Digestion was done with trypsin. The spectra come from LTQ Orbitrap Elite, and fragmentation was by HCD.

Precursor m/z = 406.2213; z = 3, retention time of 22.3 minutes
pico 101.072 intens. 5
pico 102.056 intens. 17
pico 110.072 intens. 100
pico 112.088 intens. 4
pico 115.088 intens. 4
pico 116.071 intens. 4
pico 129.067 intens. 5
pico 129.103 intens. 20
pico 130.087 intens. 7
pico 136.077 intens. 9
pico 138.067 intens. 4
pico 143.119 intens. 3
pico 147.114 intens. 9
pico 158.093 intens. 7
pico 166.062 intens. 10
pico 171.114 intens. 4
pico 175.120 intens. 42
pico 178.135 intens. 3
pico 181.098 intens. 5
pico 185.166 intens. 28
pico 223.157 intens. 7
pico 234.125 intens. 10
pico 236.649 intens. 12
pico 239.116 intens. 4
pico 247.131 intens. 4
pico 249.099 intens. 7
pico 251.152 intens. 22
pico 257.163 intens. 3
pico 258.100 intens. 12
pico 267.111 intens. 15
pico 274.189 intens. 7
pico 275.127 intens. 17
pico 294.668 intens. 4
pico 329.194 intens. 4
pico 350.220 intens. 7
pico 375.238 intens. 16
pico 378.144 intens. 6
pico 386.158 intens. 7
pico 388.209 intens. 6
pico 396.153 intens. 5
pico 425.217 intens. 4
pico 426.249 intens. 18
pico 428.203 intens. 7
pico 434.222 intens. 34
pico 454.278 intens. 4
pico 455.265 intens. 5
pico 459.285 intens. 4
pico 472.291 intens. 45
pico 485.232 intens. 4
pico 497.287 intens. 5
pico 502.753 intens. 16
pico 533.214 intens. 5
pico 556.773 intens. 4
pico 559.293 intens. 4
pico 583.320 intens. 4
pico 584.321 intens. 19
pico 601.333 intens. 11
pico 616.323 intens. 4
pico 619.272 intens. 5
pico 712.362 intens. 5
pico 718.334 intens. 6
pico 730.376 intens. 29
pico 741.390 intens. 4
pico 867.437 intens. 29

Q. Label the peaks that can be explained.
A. imm(E) 102.056, imm(H) 110.072, imm(R-NH3) 112.088, y1-NH3 158.093, y1 175.120, a2 185.166, int. LH-CO 223.157, y4 2+ 236.649, int. HE-CO 239.116, int. HH-CO 247.131, int. HE-H2O 249.099, int. LH 251.152, y2-NH3 257.163, int. HE 267.111, y2 274.189, int. HH 275.127, b3 350.220, y3 375.238, int. HEE-H2O 378.144, int. LHH 388.209, int. HEE 396.153, y7-H2O 2+ 425.217, y7 2+ 434.222, y4-H2O 454.278, y4-NH3 455.265, y4 472.291, y8 2+ 502.753, int. HHEE 533.214, y9 2+ 559.293, y5-H2O 583.320, y5 601.333, b5 616.323, y6-H2O 712.362, y6 730.376, y7 867.437

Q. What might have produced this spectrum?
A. VLHHEEPTVR (confidence 99%)

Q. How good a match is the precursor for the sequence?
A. With a calculated m/z of 406.2193, the error comes to +5.0 ppm.

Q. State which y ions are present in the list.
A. y1, y2, y3, y4, y5, y6, y7, y8 and y9.

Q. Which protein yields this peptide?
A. MHD domain-containing protein (CAALFM_C400420CA, A0A1D8PL12), residues 532 to 541.

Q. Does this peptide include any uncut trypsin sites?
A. Count: 0.